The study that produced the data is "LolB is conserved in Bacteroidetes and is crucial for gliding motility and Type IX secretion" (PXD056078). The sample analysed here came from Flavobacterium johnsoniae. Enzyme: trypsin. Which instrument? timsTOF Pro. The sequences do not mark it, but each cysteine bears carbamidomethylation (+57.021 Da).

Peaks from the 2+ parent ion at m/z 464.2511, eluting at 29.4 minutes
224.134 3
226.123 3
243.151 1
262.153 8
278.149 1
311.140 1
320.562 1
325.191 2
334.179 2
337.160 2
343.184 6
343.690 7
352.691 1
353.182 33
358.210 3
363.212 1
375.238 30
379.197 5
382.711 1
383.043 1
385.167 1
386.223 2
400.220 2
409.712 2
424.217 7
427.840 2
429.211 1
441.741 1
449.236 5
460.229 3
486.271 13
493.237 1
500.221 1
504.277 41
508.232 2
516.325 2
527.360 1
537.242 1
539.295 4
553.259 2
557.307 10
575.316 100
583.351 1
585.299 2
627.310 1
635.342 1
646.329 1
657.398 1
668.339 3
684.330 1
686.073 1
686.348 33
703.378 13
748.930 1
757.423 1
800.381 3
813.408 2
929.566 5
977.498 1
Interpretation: (-17.03)-QLQAEISR
Est. probability: 0.99
Intensity explained: 78%
Cleavages seen: 5 of 7
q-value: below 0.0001
Observed mass: 926.488 Da
Residues the ladder does not order: Q1-L2, S7-R8
Peak identities: {"y2": 262.153, "a3": 325.191, "y6-H2O^2": 343.184, "b3": 353.182, "y3-NH3": 358.210, "y3": 375.238, "y7-NH3^2": 400.220, "b4": 424.217, "y4-H2O": 486.271, "y4": 504.277, "b5": 553.259, "y5-H2O": 557.307, "y5": 575.316, "y6-NH3": 686.348, "y6": 703.378}